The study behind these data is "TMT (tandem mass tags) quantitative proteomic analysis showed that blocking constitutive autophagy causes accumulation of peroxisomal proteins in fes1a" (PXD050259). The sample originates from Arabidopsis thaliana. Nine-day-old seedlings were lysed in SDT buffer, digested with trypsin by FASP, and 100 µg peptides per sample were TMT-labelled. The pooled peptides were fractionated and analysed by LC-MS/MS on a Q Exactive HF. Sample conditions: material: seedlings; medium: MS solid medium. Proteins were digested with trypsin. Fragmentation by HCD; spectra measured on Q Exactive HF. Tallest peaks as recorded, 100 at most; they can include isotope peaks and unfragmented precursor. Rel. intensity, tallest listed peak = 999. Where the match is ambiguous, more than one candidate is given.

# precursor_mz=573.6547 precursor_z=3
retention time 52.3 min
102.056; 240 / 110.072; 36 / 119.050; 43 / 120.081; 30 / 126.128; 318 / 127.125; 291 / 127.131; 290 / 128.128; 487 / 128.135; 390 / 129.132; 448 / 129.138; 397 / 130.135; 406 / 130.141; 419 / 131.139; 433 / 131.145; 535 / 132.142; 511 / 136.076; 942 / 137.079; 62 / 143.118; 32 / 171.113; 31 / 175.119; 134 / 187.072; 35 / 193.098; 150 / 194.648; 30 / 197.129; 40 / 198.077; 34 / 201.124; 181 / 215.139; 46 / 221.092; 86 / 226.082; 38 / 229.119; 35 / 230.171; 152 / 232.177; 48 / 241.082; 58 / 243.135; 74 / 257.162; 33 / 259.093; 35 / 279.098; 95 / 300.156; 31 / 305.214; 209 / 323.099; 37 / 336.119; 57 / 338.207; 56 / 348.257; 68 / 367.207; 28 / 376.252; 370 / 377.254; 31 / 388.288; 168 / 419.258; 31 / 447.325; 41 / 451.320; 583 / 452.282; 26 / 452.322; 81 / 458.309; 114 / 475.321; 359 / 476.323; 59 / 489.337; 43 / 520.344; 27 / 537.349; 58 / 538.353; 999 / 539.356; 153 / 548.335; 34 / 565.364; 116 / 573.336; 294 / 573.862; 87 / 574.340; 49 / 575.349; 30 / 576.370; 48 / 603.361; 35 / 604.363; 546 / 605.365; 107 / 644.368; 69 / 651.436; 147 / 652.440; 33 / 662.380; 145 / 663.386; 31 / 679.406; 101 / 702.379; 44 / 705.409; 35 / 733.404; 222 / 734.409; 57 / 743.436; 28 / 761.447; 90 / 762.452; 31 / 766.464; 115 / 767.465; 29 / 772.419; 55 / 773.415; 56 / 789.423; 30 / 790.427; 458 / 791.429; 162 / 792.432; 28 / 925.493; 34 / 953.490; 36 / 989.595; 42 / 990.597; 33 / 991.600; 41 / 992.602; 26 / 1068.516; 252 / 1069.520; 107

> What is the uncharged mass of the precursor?
Neutral mass: 1717.942 Da; formula: (m/z − 1.00728) × 3.

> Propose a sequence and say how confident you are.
{"(+304.21)-AVEEGYDISK(+304.21)": "99%"}

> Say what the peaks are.
mz,ion
102.06,immonium E
126.13,reporter ion
127.13,reporter ion
127.13,reporter ion
128.13,reporter ion
128.14,reporter ion
129.13,reporter ion
129.14,reporter ion
130.14,reporter ion
130.14,reporter ion
131.14,reporter ion
131.15,reporter ion
132.14,reporter ion
136.08,immonium Y
137.08,immonium Y 13C
187.07,EG internal
193.10,GY-CO internal
201.12,IS internal
221.09,GY internal
229.12,VE internal
241.08,EE-H2O internal
259.09,EE internal
279.10,YD internal
305.21,intact tag
336.12,GYD internal
348.26,a1+
376.25,b1+
377.25,b1+ 13C
447.33,a2+
451.32,y1+
452.32,y1+ 13C
475.32,b2+
476.32,b2+ 13C
520.34,y2-H2O+
538.35,y2+
539.36,y2+ 13C
576.37,a3+
604.36,b3+
605.37,b3+ 13C
651.44,y3+
652.44,y3+ 13C
705.41,a4+
733.40,b4+
734.41,b4+ 13C
766.46,y4+
767.47,y4+ 13C
772.42,b5-H2O+
790.43,b5+
791.43,b5+ 13C
792.43,b5+ 13C2
925.49,a6+
953.49,b6+
1068.52,b7+
1069.52,b7+ 13C

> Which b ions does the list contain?
b1, b2, b3, b4, b5, b6 and b7.

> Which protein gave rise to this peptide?
Temperature-induced lipocalin-1 (TIL, Q9FGT8), residues 145 to 154 (shared; other genes: 1).

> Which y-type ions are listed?
y1, y2, y3 and y4.